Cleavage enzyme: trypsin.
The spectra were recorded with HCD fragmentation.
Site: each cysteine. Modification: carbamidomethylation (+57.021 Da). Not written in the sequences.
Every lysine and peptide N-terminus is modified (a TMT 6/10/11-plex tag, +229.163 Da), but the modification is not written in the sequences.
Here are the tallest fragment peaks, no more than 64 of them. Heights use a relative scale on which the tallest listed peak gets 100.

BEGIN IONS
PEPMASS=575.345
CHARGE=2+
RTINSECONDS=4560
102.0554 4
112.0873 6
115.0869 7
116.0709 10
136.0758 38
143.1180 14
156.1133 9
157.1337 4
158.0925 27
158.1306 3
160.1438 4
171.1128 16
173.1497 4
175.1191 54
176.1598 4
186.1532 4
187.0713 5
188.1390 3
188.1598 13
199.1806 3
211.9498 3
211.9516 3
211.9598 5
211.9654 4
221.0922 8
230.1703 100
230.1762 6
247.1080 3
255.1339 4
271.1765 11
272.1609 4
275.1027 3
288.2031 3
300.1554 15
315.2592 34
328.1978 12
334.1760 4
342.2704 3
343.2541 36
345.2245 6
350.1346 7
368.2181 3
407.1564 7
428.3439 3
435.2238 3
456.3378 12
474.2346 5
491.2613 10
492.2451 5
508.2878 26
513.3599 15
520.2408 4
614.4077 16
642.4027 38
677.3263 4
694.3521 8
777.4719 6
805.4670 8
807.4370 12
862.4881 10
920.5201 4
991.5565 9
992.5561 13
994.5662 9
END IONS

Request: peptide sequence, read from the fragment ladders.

A precursor at m/z 575.345 with charge 2+ means a neutral mass of 1148.675 Da.

y-ion series, C-terminus onward, starting at 19.018 (water plus a proton):
y1 175.1191: +156.1013 = R
y2 288.2031: +113.0840 = L/I
y3 345.2245: +57.0214 = G
y4 508.2878: +163.0633 = Y
y ion 694.3521: +186.0643 = maybe W, or A + D, or E + G; order not shown
y ion 807.4370: +113.0849 = L/I
Last y ion to whole peptide (MH+): 342.25 = L/I with the terminal +229.16

The b-ion series, read from the N-terminus, with a start of 1.007 (one proton):
b1 343.2541: +342.2468 = L/I with the terminal +229.16
b2 456.3378: +113.0837 = L/I
b3 513.3599: +57.0221 = G
b4 642.4027: +129.0428 = E
b5 805.4670: +163.0643 = Y
b6 862.4881: +57.0211 = G
Remainder from the last b ion to MH+ minus water: 269.18 = maybe L/I + R; order not shown

The matching sequence is IIGEYGLR, which has a calculated mass of 1148.676 Da. Telling L from I takes more than these masses.

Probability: 0.99
Peak labels:
230.1703	whole tag
175.1191	y1
642.4027	b4
136.0758	imm. Y
343.2541	b1
315.2592	a1
158.0925	y1-NH3
508.2878	y4
614.4077	a4
171.1128	internal-IG
300.1554	internal-IGE
513.3599	b3
143.1180	internal-IG-CO
456.3378	b2
807.4370	y7
328.1978	y3-NH3
271.1765	y2-NH3
862.4881	b6
491.2613	y4-NH3
694.3521	y6
805.4670	b5
221.0922	internal-YG
407.1564	internal-GEYG
350.1346	internal-GEY
112.0873	imm. R-NH3
777.4719	a5
345.2245	y3
187.0713	internal-GE
334.1760	internal-YGL
677.3263	y6-NH3
102.0554	imm. E
288.2031	y2
428.3439	a2